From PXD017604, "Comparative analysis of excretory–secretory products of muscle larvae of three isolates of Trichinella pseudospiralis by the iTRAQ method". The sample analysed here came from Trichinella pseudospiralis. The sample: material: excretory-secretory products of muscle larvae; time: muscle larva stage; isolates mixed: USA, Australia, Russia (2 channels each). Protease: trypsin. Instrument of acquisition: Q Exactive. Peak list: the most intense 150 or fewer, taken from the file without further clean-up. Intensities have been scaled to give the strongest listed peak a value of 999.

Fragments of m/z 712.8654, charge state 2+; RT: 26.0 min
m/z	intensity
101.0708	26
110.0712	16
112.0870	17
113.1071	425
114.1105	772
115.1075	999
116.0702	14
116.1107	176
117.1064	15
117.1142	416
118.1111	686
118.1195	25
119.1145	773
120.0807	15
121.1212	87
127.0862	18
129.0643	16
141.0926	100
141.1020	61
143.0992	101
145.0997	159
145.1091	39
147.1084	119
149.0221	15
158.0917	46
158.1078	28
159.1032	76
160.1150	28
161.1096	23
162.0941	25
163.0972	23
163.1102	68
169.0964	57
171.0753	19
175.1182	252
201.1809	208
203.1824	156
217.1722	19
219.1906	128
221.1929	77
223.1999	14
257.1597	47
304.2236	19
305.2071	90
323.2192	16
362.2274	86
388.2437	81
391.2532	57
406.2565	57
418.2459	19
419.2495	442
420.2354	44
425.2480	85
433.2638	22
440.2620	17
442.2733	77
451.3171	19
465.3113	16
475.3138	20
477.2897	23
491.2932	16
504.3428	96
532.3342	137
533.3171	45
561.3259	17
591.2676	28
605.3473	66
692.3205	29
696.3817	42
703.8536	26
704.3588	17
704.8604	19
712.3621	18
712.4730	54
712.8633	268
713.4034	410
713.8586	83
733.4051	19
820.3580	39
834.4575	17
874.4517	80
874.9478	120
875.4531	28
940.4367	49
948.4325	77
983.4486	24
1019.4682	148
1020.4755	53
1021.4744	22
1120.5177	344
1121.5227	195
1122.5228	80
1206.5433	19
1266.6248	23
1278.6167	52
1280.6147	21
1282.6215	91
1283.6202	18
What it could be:
1) (itraq8)-TAQQTC(mmts)PAVR: secure, 99%
Mods: an iTRAQ 8-plex tag on the N-terminus and methylthio (MMTS) blocking on C6 | Chemical formula: C51[13C]7H101N18[15N]O18S2 | Calculated mass: 1423.7219 Da | Explained intensity: 57% | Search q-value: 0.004 | From protein: GLIPR1-like protein 1 (GLIPR1L1, A0A0V1ECP8) | Observed mass: 1423.716 Da | Stretches of unproven order: P7-V9
Ions assigned: 101.0708 immonium Q | 112.0870 immonium R-NH3 | 113.1071 tag reporter | 114.1105 tag reporter | 115.1075 tag reporter | 116.1107 tag reporter | 117.1064 tag reporter | 117.1142 tag reporter | 118.1111 tag reporter | 118.1195 tag reporter | 119.1145 tag reporter | 121.1212 tag reporter | 158.0917 y1-NH3 | 175.1182 y1 | 257.1597 y2-NH3 | 305.2071 whole tag | 406.2565 b1 | 425.2480 y4-NH3 | 442.2733 y4 | 477.2897 b2 | 591.2676 y5 | 605.3473 b3 | 692.3205 y6 | 703.8536 precursor-H2O^2 | 704.3588 precursor-H2O^2+i | 704.8604 precursor-H2O^2+2i | 712.8633 precursor^2 | 733.4051 b4 | 820.3580 y7 | 834.4575 b5 | 948.4325 y8 | 983.4486 b6 | 1019.4682 y9 | 1020.4755 y9+i | 1021.4744 y9+2i